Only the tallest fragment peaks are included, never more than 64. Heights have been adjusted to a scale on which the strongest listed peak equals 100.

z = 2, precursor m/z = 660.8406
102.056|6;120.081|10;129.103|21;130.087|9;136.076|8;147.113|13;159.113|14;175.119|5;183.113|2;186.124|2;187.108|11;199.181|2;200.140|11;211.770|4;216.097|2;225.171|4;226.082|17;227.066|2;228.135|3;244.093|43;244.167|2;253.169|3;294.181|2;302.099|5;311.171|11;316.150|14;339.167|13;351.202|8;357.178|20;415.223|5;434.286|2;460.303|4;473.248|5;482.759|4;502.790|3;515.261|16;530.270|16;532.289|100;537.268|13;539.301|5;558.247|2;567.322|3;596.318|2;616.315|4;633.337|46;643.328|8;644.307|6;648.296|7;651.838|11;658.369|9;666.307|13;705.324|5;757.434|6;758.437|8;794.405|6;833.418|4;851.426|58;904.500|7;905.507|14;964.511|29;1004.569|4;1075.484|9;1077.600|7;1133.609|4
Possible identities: {"ENLLGKEGQ(+0.98)GFK": "98%"}
Modified residues: deamidation on Q9
Chemical formula: C58H93N15O20
Calculated mass: 1319.6721 Da
Error: -4.1 ppm
Intensity explained: 48%
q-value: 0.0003
Order not shown by the fragments: G8-Q9
Peak labels:
102.06  a_1
120.08  imm(F)
129.10  y_1-H2O
130.09  y_1-NH3
147.11  y_1
186.12  int. GK
200.14  int. NL-CO
216.10  a_2
226.08  b_2-H2O
227.07  b_2-NH3
228.14  int. NL
244.09  b_2
294.18  y_2
339.17  b_3-H2O
351.20  y_3
357.18  b_3
482.76  y_9 2+
537.27  y_5
539.30  y_10 2+
596.32  y_11 2+
648.30  y_6-H2O
651.84  precursor-H2O 2+
666.31  y_6
794.41  y_7
833.42  y_8-H2O
851.43  y_8
964.51  y_9
1077.60  y_10

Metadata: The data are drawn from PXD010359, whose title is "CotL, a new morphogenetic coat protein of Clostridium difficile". The sample comes from Clostridioides difficile 630. Recorded for this sample: strain: 630; material: spores; extract: total spore proteins, urea 8 M. Proteolysis was carried out with trypsin. Acquired on Q Exactive HF with HCD.